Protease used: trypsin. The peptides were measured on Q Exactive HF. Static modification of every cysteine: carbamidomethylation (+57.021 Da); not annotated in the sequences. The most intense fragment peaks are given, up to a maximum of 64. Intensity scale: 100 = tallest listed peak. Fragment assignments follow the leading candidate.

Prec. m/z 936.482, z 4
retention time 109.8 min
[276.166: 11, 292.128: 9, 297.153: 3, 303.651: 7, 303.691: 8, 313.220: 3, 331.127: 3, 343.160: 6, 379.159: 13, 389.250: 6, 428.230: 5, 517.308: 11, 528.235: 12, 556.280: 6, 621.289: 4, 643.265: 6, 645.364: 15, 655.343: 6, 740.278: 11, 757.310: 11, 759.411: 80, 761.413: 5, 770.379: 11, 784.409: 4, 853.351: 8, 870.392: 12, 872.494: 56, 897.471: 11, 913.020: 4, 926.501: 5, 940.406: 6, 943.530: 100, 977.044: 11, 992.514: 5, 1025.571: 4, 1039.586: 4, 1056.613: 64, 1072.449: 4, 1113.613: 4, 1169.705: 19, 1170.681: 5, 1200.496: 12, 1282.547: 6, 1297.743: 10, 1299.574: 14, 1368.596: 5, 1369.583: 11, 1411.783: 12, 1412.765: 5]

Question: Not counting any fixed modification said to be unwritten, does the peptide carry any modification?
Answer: None to report.

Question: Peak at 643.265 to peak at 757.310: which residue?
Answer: Taking the difference yields 114.045, in agreement with asparagine (N), residue mass 114.043.

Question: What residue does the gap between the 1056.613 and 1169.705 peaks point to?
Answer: The match is leucine or isoleucine (L/I): gap 113.092, residue mass 113.084.

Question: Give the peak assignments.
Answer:
276.17 → y2
292.13 → internal-YQ
343.16 → b3
379.16 → internal-SYQ
389.25 → y3
517.31 → y4
528.24 → b5
643.27 → b6
645.36 → y5
740.28 → b7-NH3
757.31 → b7
759.41 → y6
870.39 → b8
872.49 → y7
926.50 → y8-NH3
940.41 → b9-NH3
943.53 → y8
977.04 → y17²⁺
1039.59 → y9-NH3
1056.61 → y9
1072.45 → b10
1169.71 → y10
1200.50 → b11
1282.55 → b12-NH3
1297.74 → y11
1299.57 → b12
1368.60 → b13-H2O
1369.58 → b13-NH3
1411.78 → y12

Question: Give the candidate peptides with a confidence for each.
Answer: LDNNADNLSDQVSYQLEVANKNQLLAINQQLTR, very strong

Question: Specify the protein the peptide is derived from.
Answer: DNA recombination protein RmuC (rmuC, A0AAX1K0M4), residues 34 to 66.